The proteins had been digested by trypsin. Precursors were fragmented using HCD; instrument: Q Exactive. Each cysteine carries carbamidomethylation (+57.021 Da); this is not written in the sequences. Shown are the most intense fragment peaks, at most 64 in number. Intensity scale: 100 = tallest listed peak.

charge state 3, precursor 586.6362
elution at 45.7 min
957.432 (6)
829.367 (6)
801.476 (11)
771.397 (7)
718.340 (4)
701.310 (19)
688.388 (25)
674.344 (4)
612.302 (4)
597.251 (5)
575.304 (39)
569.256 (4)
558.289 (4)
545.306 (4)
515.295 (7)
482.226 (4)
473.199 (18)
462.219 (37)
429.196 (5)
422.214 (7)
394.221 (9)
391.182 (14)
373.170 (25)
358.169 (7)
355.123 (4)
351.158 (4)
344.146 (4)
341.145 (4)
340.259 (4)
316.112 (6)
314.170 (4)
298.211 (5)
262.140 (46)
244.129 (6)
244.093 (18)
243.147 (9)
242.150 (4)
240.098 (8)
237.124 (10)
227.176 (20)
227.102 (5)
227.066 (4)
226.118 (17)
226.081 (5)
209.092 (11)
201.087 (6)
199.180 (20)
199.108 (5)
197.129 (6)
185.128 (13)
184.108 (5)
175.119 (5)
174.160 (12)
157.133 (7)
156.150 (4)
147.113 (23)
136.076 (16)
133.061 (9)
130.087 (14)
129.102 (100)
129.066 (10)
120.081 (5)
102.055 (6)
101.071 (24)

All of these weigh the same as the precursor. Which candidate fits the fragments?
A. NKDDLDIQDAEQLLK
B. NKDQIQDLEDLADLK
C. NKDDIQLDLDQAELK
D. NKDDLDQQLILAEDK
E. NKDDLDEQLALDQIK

D, peptide NKDDLDQQLILAEDK. Matched ions (b and y): 6 for A, 3 for B, 4 for C, 14 for D and 6 for E.

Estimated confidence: 99%
Ion assignments:
ion	m/z
y1-H2O	129.10
y2	262.14
y5	575.30
y4	462.22
y6	688.39
y3-H2O	373.17
Q immonium	101.07
y1	147.11
internal LI-CO	199.18
internal LI	227.18
b6	701.31
internal DQ	244.09
b4	473.20
b2-NH3	226.12
y1-NH3	130.09
y3	391.18
internal LA	185.13
y7	801.48
b2	243.15
b3	358.17
internal LA-CO	157.13
y2-H2O	244.13
internal AE	201.09
internal AED	316.11
b8	957.43
E immonium	102.06
b7	829.37
internal ILA	298.21
internal LAED	429.20
b5-NH3	569.26
internal DDL	344.15
b6++	351.16
internal QL	242.15
internal LAE	314.17
b3-NH3	341.15
internal LIL	340.26